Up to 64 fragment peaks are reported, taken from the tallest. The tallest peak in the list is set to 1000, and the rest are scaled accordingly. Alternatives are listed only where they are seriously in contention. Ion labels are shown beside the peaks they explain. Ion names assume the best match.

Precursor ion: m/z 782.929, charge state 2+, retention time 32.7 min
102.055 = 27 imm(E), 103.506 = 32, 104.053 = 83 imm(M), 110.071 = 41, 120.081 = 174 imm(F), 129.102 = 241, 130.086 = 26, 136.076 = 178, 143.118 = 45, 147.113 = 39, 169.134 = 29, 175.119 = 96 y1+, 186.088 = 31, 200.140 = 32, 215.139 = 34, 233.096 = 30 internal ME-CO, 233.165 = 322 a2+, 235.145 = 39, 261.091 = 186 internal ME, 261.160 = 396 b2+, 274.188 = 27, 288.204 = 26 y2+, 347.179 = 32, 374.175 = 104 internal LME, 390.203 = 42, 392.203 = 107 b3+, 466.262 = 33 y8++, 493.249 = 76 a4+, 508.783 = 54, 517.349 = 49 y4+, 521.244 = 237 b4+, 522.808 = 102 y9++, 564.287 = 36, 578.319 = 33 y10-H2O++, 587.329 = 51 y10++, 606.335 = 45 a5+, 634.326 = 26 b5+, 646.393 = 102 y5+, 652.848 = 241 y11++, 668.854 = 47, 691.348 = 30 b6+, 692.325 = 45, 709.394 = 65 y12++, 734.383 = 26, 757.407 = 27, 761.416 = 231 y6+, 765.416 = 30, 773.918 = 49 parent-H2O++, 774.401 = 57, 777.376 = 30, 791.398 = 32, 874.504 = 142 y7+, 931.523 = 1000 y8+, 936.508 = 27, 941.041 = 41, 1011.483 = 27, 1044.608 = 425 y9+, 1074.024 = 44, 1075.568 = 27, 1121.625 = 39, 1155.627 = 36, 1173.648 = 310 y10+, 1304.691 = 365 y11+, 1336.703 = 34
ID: FLMEIGIDETKLR
Posterior probability: 0.99
Modified residues: none
Formula: C70H117N17O21S
Share of listed intensity explained: 77%
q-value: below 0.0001
Species: Methanococcus maripaludis
Precursor neutral mass: 1563.843 Da
Stretches of unproven order: T10-K11

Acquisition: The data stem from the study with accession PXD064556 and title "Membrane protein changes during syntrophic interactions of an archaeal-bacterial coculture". Organisms in this study: Nitratidesulfovibrio vulgaris str. Hildenborough and Methanococcus maripaludis S2. Conditions of this sample: treatment: monoculture; material: whole cells; medium: CCMA medium, anaerobic, 37 °C; time: stationary phase. The protease used was trypsin. The fragmentation method was HCD, and the measurements were made on Orbitrap Exploris 480.